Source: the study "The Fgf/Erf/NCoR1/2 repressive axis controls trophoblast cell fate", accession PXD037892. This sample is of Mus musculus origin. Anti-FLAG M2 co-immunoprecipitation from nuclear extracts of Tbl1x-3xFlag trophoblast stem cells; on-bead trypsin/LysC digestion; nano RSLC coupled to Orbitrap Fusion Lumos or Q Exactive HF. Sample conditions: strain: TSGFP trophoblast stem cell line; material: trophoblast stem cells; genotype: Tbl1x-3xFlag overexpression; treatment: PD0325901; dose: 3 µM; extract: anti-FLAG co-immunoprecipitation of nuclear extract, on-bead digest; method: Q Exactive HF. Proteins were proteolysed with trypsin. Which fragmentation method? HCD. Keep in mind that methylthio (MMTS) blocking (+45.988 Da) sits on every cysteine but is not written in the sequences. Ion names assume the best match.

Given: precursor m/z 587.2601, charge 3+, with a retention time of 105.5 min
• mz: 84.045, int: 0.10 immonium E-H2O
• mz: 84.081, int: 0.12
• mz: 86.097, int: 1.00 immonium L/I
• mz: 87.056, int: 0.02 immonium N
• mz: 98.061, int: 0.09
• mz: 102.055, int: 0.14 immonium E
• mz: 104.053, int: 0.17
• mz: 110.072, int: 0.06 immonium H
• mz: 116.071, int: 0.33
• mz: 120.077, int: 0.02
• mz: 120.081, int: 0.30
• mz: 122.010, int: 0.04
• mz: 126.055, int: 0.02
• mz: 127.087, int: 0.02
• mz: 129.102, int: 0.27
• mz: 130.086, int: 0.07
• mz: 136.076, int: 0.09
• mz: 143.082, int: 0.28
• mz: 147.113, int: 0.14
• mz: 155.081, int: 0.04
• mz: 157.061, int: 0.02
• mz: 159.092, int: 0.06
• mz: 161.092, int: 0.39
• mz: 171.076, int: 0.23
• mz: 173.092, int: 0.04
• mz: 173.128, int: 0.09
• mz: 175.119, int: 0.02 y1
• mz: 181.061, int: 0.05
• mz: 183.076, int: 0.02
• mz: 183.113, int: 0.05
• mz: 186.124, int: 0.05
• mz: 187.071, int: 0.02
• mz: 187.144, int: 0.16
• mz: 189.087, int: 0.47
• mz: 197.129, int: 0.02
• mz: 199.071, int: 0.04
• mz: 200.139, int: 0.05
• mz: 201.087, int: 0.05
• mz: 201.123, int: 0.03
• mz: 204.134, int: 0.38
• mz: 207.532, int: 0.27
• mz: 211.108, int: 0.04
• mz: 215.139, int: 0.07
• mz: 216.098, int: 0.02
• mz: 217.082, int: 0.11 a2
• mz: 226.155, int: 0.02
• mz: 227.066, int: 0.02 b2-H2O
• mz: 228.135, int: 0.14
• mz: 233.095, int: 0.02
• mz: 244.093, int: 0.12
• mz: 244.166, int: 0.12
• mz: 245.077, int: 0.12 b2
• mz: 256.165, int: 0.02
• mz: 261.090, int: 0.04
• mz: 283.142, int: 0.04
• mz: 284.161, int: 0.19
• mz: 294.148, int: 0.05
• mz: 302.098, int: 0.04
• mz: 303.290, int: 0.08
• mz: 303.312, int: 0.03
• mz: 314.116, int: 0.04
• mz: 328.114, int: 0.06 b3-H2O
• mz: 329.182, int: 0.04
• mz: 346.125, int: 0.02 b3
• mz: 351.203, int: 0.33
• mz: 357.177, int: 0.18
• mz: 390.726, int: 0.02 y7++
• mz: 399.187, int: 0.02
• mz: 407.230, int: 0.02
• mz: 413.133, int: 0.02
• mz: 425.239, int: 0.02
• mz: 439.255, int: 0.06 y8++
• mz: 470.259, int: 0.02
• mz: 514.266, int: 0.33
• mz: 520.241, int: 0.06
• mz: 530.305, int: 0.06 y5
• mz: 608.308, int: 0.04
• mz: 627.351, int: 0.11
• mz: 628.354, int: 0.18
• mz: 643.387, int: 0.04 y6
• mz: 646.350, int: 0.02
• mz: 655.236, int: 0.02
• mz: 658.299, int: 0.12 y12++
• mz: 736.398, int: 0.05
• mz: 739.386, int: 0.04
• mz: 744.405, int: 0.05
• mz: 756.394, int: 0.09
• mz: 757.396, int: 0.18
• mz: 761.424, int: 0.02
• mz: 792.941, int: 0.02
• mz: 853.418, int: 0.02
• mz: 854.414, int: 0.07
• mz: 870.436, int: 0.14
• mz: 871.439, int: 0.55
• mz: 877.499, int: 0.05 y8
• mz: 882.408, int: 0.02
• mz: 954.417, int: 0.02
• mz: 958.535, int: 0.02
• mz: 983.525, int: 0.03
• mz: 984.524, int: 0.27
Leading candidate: DETVSDCSPHIANIGR [almost certain, 99%]
PTMs: only the fixed ones
Error: -4.6 ppm
Matched intensity: 19%
Backbone bonds with an ion: 8 of 15
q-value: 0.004
Protein's organism: Mus musculus
Neutral mass: 1758.758 Da
Residues whose order the peaks leave open: D1-E2, S5-S8, A12-G15